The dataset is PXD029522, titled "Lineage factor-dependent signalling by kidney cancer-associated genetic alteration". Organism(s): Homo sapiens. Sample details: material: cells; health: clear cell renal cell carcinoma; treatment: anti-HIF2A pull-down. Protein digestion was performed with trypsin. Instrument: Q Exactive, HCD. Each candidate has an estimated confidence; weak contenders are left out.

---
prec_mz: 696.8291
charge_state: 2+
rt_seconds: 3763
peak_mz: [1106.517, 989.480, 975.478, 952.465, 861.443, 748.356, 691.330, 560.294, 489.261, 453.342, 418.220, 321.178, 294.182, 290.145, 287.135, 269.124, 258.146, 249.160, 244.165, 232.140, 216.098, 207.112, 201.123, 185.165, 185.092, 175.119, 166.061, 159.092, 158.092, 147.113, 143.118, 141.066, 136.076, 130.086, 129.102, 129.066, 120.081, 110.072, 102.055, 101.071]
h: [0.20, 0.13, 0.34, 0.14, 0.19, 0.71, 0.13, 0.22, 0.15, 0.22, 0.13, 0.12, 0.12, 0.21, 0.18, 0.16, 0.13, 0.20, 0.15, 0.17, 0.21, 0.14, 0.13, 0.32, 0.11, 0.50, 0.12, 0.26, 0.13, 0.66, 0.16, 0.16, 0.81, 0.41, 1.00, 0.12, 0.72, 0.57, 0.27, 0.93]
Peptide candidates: {"ASQMNLGMAAWGR": "99%"}
Molecular formula: C58H93N19O17S2
Cleavages seen: 10 of 12
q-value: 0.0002
Protein: Serine/threonine-protein kinase N3 (PKN3, Q6P5Z2)
Protein positions: 444-456
Observed mass: 1391.644 Da
Residues whose order the peaks leave open: A1-Q3
Interpreted peaks: 101.07 -> imm(Q), 141.07 -> b2-H2O, 158.09 -> y1-NH3, 159.09 -> imm(W), 175.12 -> y1, 232.14 -> y2, 269.12 -> b3-H2O, 287.14 -> b3, 418.22 -> y3, 489.26 -> y4, 560.29 -> y5, 691.33 -> y6, 748.36 -> y7, 861.44 -> y8, 975.48 -> y9, 1106.52 -> y10